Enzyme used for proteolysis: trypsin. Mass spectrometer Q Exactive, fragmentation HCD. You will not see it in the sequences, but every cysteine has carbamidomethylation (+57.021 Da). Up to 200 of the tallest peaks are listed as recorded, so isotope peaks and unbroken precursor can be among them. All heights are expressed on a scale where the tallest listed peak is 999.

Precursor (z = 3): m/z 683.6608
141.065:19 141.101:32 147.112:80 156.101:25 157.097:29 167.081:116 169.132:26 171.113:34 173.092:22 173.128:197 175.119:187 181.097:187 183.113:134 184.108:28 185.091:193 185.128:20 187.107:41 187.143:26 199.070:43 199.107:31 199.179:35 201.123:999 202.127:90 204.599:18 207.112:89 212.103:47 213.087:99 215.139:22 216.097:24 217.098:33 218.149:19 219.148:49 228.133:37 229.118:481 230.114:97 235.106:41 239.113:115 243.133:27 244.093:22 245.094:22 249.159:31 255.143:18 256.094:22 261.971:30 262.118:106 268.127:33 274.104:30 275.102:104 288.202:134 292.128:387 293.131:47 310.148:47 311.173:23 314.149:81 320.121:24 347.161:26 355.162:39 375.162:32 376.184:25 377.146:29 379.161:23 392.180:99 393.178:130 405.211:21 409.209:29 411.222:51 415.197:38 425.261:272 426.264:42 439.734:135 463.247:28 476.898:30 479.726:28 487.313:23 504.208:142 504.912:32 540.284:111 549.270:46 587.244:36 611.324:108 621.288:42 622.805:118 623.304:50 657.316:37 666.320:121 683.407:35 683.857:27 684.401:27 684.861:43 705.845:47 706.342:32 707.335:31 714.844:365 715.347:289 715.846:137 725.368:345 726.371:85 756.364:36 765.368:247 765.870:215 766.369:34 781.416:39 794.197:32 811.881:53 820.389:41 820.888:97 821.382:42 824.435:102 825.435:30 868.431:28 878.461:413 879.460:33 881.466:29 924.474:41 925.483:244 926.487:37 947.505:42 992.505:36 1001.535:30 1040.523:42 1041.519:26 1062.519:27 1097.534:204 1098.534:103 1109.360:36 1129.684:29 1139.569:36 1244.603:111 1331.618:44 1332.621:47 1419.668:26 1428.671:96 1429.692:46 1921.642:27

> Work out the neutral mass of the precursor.
Applying (m/z − 1.00728) × 3 yields 2047.961 Da.

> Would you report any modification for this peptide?
The answer is no.

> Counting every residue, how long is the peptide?
A total of 18 residues.

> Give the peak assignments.
ion	m/z
a2	201.123
b2	229.118
int(YQ)	292.128
y13²⁺	714.844
y6	725.368
y13²⁺ M+1	715.347
y3	425.261
y14²⁺	765.368
y8	925.483
y14²⁺ M+1	765.870
y10	1097.534
int(PS)	185.091
y1	175.119
int(TP-H2O)	181.097
int(PSFGD)	504.208
y13²⁺ M+2	715.846
y2	288.202
int(YQT)	393.178
y12²⁺	666.320
y11²⁺	622.805
int(PS-H2O)	167.081
y11	1244.603
y4	540.284
y5	611.324
y10 M+1	1098.534
y7	824.435
b3	392.180
y15-NH3²⁺	820.888
int(QT)	230.114
y13	1428.671
a2 M+1	202.127
int(SF-CO)	207.112
y6 M+1	726.371
y11²⁺ M+1	623.304
int(YQ) M+1	293.131
y12 M+1	1332.621
int(QT-H2O)	212.103
y13-H2O²⁺	705.845
y10²⁺	549.270
y12	1331.618
b5	621.288
y9	1040.523
y3 M+1	426.264
int(SF)	235.106
y15-H2O²⁺	820.389
y8 M+1	926.487
y12-H2O²⁺	657.316
y14-H2O²⁺	756.364
y14²⁺ M+2	766.369
int(TP-CO)	171.113
int(SF-H2O)	217.098
int(YQT-H2O)	375.162
y13-H2O²⁺ M+1	706.342
int(TP)	199.107
y7 M+1	825.435
int(GDT)	274.104
int(PS-CO)	157.097
y8²⁺	463.247
y9 M+1	1041.519
int(FGD)	320.121
int(GDT-H2O)	256.094
int(LYQ)	405.211

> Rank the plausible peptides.
#1 DLYQTPSFGDTVNADHIR: near certain

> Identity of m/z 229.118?
You are looking at b2 at m/z 229.118, which corresponds to the first 2 residues (DL), charge 1+.

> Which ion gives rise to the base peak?
Ion a2 is the peak at m/z 201.123: the first 2 residues (DL), charge 1+, minus CO.

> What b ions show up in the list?
b2, b3 and b5.